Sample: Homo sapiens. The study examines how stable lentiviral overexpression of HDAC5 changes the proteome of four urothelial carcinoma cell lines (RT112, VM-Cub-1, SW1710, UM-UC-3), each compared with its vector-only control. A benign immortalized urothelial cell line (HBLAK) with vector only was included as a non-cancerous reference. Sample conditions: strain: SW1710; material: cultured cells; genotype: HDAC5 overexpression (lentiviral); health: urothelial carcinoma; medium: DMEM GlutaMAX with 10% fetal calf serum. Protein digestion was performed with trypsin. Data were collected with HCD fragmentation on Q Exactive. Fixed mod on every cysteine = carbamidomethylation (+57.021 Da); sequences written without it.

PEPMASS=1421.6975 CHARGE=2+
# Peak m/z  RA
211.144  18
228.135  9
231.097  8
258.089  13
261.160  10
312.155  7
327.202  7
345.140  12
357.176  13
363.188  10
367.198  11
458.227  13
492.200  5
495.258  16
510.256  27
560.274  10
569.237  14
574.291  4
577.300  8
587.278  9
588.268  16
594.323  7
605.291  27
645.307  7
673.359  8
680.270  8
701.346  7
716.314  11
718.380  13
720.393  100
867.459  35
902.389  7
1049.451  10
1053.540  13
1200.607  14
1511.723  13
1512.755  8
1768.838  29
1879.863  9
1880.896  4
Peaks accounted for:
mz,ion
720.393,y6
867.459,y7
1768.838,y14
510.256,y4
605.291,b5
211.144,internal-PI
588.268,b5-NH3
1200.607,y9
569.237,internal-PCPDV
357.176,internal-ENI
718.380,b6
258.089,internal-PC
458.227,internal-TENI
1053.540,y8
345.140,internal-TEN
363.188,y3
261.160,b2
228.135,internal-NI
587.278,b5-H2O
1879.863,y15-NH3
577.300,a5
231.097,internal-TE
312.155,internal-PDV
327.202,internal-NIV
701.346,b6-NH3
645.307,internal-PDVFW
574.291,internal-PIFSE
Peptide: IFTENIVEQPCPDVFWFPIFSEK (prob. 0.90)
Mods: only the fixed ones
Intensity explained: 79%
Bond coverage: 10 of 22
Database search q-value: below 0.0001
Neutral mass: 2841.380 Da
Residues the ladder does not order: I1-F2, T3-N5, V7-Q9, P10-V14, P18-I19, S21-K23